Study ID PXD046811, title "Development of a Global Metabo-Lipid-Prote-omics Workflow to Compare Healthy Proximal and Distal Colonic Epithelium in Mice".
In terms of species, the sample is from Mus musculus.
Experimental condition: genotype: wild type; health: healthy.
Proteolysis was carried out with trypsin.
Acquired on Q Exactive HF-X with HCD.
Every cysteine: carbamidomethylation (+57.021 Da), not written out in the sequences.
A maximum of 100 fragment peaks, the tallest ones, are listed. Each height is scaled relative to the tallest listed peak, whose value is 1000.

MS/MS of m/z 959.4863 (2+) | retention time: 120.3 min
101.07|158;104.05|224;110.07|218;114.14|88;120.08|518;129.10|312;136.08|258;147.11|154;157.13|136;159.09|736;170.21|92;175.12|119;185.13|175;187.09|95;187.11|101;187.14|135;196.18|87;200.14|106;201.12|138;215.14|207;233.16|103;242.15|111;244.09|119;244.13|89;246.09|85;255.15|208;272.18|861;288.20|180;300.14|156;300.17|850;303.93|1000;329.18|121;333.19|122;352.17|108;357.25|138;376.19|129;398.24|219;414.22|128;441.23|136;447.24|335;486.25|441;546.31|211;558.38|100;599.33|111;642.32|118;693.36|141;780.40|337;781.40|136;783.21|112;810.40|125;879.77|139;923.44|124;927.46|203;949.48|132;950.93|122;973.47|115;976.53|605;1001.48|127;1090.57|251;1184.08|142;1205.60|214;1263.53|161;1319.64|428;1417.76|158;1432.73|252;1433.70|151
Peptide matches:
- WLWLNDNPVSFVNWK | secure, 99%
Elemental formula: C94H128N22O22
Monoisotopic mass: 1916.9574 Da
Mass error: +0.4 ppm
Bonds covered: 12 of 14
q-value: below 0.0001
From protein: Macrophage mannose receptor 1 (Mrc1, Q61830)
Organism: Mus musculus
Peak identities: 120.08: Imm-F | 129.10: y1-H2O | 147.11: y1 | 159.09: Imm-W | 187.11: int. VS | 272.18: a2 | 300.17: b2 | 333.19: y2 | 414.22: int. WLN | 447.24: y3 | 486.25: b3 | 546.31: y4 | 599.33: b4 | 693.36: y5 | 780.40: y6 | 810.40: b6-H2O | 976.53: y8 | 1090.57: y9 | 1205.60: y10 | 1319.64: y11 | 1432.73: y12